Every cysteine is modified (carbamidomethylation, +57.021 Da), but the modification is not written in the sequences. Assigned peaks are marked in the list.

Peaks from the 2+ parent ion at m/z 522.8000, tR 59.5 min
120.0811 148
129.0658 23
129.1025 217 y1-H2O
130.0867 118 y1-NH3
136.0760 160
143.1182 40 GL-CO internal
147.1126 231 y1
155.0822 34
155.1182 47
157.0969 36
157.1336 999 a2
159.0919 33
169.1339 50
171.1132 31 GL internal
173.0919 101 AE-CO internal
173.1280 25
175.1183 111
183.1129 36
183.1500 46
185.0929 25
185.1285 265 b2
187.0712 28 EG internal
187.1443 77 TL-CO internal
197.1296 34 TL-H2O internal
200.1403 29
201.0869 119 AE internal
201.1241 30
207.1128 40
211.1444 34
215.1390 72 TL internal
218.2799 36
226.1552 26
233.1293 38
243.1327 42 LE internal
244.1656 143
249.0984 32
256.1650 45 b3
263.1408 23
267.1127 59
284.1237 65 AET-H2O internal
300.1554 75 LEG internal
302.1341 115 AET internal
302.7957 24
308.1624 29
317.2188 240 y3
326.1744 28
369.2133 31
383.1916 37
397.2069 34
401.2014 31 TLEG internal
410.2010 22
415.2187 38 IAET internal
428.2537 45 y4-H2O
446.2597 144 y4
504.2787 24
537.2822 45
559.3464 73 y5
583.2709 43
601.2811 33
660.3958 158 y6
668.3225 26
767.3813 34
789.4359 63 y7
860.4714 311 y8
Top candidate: AIAETLEGLK
How sure: very high, 99%
Could also be: none close
Modifications: none
Formula: C46H81N11O16
Calculated mass: 1043.5863 Da
Precursor mass error: -0.8 ppm
Explained intensity: 69%
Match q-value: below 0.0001

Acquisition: The study covers Candida albicans and Proteus mirabilis HI4320. Sample details: strain: HI4320; medium: KBM cell culture medium; treatment: none (unconditioned medium); time: 5 h. For digestion, trypsin was used. The measurements were made on Q Exactive HF.